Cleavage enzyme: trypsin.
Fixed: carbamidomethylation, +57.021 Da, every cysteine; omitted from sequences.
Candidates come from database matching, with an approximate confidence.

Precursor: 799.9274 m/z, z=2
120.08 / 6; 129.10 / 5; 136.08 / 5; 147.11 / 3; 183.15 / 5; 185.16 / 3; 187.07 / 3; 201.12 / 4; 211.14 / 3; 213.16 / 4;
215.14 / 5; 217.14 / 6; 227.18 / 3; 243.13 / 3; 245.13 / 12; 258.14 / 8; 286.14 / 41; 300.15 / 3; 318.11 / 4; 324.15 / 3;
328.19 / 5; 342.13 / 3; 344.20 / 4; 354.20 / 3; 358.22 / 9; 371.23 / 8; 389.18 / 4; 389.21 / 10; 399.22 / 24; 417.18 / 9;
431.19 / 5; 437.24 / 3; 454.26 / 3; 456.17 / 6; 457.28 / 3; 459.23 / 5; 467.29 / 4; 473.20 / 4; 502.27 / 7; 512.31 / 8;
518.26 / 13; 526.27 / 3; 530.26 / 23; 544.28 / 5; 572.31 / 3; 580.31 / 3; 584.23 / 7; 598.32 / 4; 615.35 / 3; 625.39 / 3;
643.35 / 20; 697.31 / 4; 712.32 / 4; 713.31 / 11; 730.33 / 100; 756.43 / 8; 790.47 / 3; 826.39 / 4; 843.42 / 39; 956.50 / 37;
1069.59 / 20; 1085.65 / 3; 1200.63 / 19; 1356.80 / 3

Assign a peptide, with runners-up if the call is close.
{"ADVIMILLPDENQK": "confident, 99%"}

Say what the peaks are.
129.10 (y1-H2O) | 147.11 (y1) | 183.15 (internal LP-CO) | 185.16 (internal VI-CO) | 187.07 (b2) | 211.14 (internal LP) | 213.16 (internal VI) | 217.14 (internal IM-CO) | 227.18 (internal IL) | 245.13 (internal IM) | 258.14 (a3) | 286.14 (b3) | 328.19 (internal DVI) | 342.13 (internal PDE) | 344.20 (internal VIM) | 358.22 (internal IMI) | 371.23 (a4) | 389.21 (y3) | 399.22 (b4) | 456.17 (internal PDEN) | 457.28 (internal VIMI) | 459.23 (internal DVIM) | 502.27 (a5) | 518.26 (y4) | 530.26 (b5) | 584.23 (internal PDENQ) | 615.35 (a6) | 643.35 (b6) | 712.32 (y6-H2O) | 713.31 (y6-NH3) | 730.33 (y6) | 756.43 (b7) | 826.39 (y7-NH3) | 843.42 (y7) | 956.50 (y8) | 1069.59 (y9) | 1200.63 (y10)

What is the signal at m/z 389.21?
m/z 389.21 is assigned as y3, that is, the last 3 residues (NQK), charge 1+.

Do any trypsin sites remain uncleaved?
Missed cleavages: none.

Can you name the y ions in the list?
y1, y3, y4, y6, y7, y8, y9 and y10.

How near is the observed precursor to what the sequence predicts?
Theory gives m/z 799.9265; the error is then +1.1 ppm.